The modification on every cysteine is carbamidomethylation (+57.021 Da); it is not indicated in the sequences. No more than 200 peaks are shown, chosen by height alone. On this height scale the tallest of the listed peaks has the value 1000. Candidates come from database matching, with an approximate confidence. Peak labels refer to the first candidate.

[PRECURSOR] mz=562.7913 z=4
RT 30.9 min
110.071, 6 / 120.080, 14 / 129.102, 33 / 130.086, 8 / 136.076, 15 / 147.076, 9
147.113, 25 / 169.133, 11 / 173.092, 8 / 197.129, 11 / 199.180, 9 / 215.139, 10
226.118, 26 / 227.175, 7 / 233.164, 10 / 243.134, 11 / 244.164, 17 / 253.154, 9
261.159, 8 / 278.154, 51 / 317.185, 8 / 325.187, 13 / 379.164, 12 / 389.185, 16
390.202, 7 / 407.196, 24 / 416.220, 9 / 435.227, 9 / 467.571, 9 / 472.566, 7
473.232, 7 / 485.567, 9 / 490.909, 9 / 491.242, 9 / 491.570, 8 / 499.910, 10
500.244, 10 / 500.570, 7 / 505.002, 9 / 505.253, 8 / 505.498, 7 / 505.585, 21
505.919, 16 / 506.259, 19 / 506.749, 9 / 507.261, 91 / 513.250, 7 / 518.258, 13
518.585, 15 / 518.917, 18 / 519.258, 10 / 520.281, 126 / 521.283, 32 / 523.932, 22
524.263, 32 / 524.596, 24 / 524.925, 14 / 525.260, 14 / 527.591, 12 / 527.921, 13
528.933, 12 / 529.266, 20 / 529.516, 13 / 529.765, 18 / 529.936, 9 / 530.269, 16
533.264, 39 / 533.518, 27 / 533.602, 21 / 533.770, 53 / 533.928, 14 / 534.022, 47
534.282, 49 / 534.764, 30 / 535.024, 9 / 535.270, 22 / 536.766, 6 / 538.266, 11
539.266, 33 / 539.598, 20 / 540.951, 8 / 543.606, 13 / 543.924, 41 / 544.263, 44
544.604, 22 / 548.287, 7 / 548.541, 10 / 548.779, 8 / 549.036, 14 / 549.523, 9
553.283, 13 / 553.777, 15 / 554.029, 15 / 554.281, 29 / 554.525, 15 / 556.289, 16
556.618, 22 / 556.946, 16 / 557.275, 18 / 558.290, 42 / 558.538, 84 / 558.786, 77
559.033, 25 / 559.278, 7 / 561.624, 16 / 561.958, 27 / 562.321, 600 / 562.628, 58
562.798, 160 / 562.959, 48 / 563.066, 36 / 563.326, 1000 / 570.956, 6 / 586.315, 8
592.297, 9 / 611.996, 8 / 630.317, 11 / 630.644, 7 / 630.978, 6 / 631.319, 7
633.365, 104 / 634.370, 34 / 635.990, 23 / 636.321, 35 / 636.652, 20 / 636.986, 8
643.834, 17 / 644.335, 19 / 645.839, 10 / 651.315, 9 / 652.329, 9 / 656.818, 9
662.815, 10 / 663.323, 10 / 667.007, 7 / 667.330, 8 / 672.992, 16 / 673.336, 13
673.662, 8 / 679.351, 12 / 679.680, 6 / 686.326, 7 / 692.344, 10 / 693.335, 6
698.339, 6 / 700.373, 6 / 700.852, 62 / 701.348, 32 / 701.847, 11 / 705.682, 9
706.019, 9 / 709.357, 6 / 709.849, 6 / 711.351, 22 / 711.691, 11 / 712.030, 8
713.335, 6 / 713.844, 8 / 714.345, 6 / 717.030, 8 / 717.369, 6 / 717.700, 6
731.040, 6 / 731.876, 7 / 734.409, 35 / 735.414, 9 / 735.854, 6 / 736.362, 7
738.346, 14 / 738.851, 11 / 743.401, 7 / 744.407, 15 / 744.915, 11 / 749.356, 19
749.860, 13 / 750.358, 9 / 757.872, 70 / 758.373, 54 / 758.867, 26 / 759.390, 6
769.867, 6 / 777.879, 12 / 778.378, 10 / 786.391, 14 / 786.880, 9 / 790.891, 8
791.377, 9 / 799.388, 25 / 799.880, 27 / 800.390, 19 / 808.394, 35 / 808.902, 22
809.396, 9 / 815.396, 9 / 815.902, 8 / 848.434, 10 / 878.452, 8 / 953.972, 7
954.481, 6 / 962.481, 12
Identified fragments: imm H (110.071), y_1-H2O (129.102), y_1-NH3 (130.086), y_1 (147.113), a_2 (169.133), b_2 (197.129), int. LL-CO (199.180), int. TL (215.139), int. PQ (226.118), int. LL (227.175), int. EI (243.134), y_2 (278.154), y_5 2+ (317.185), b_3 (325.187), y_3-H2O (389.185), y_3 (407.196), y_7-NH3 2+ (416.220), b_13 3+ (467.571), b_14 3+ (505.585), b_14 3+ isotope (505.919), y_4 (520.281), y_4 isotope (521.283), y_9 2+ (539.266), precursor-H2O 4+ (558.290), precursor-NH3 4+ (558.538), precursor-NH3 4+ isotope (558.786), precursor-NH3 4+ 2nd isotope (559.033), b_11 2+ (586.315), y_5 (633.365), y_5 isotope (634.370), b_12 2+ (643.834), b_12 2+ isotope (644.335), b_13-NH3 2+ (692.344), b_13 2+ (700.852), b_13 2+ isotope (701.348), b_13 2+ 2nd isotope (701.847), y_19 3+ (717.030), y_19 3+ isotope (717.369), y_19 3+ 2nd isotope (717.700), y_6 (734.409), y_6 isotope (735.414), b_14-NH3 2+ (749.356), b_14-NH3 2+ isotope (749.860), b_14-NH3 2+ 2nd isotope (750.358), b_14 2+ (757.872), b_14 2+ isotope (758.373), b_15-H2O 2+ (799.388), b_15 2+ (808.394), b_15 2+ isotope (808.902), y_17-NH3 2+ (953.972), y_17-NH3 2+ isotope (954.481)
Interpretation: VPQPGKANHEIDNNTLLEMK, 0.99
Mods: none
Chemical formula: C96H158N28O32S
Mass error: +1.9 ppm
Share of listed intensity explained: 26%
Observed mass: 2247.136 Da
Order taken from the database: P4-I11

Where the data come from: The fragments were produced by HCD. Material: synthetic peptides.